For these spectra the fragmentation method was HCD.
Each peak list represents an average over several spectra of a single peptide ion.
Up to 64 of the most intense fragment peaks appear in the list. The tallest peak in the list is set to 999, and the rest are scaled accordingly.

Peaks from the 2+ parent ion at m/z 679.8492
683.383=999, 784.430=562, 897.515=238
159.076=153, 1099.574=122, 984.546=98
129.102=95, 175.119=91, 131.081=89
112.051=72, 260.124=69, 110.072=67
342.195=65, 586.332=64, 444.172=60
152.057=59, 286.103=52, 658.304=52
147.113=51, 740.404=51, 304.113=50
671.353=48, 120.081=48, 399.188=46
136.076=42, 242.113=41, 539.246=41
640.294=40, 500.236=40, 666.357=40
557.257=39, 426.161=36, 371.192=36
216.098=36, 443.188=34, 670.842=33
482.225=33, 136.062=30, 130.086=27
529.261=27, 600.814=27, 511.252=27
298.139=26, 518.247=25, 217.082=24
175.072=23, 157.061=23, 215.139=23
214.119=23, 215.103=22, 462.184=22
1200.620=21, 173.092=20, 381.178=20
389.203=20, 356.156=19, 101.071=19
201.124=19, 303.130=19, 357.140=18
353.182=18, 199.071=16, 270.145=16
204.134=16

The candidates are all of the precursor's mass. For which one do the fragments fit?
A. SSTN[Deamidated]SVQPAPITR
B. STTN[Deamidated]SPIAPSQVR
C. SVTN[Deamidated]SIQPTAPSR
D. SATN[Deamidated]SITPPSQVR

The answer is D.

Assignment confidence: 99%
Assignments: 101.071 -> immonium Q, 131.081 -> a2+, 159.076 -> b2+, 173.092 -> internal-AT, 175.119 -> y1+, 199.071 -> internal-TN[Deamidated]-H2O, 201.124 -> internal-SI, 215.139 -> internal-IT, 216.098 -> internal-SQ, 217.082 -> internal-TN[Deamidated], 242.113 -> b3-H2O+, 260.124 -> b3+, 286.103 -> internal-TN[Deamidated]S-H2O, 304.113 -> internal-TN[Deamidated]S, 342.195 -> y6++, 357.140 -> b4-H2O+, 444.172 -> b5-H2O+, 462.184 -> b5+, 557.257 -> b6-H2O+, 586.332 -> y5+, 600.814 -> y11++, 658.304 -> b7-H2O+, 666.357 -> y6-NH3+, 670.842 -> p-H2O++, 671.353 -> p-H2O++ 13C, 683.383 -> y6+, 784.430 -> y7+, 897.515 -> y8+, 984.546 -> y9+, 1099.574 -> y10+, 1200.620 -> y11+